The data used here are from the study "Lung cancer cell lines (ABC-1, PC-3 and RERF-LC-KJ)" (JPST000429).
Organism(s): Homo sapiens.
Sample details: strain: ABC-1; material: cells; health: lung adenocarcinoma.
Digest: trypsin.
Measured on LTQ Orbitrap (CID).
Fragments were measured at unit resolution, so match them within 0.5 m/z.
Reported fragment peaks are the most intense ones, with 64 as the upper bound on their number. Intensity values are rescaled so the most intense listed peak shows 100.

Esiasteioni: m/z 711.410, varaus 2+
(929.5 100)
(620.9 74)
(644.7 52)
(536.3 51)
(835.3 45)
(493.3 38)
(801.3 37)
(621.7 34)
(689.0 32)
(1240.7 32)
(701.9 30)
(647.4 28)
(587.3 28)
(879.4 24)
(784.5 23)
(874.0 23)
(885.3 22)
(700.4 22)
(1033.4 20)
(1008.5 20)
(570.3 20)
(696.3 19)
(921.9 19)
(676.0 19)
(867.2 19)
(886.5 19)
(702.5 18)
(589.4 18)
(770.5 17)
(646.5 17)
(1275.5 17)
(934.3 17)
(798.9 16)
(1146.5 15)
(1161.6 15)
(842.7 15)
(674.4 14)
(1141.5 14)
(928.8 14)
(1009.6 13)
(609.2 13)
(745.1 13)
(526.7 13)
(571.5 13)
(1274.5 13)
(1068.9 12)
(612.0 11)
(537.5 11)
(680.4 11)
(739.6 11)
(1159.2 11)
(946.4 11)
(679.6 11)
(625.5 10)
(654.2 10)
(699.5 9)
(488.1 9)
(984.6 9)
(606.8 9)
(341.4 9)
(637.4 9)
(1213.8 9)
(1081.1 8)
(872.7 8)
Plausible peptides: {"NILFVITKPDVY": 0.99}
Chemical formula: C69H108N14O18
Calculated monoisotopic mass: 1420.7966 Da
Bond coverage: 7 of 11
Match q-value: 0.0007
Observed mass: 1420.805 Da
Residues the ladder does not order: N1-F4, P9-D10
Annotated peaks: {"488.1": "b4", "493.3": "y4", "570.3": "b5-17", "587.3": "b5", "700.4": "b6", "701.9": "prec-18^2+", "784.5": "b7-17", "801.3": "b7", "835.3": "y7", "929.5": "b8", "934.3": "y8", "1008.5": "b9-18", "1141.5": "b10", "1240.7": "b11"}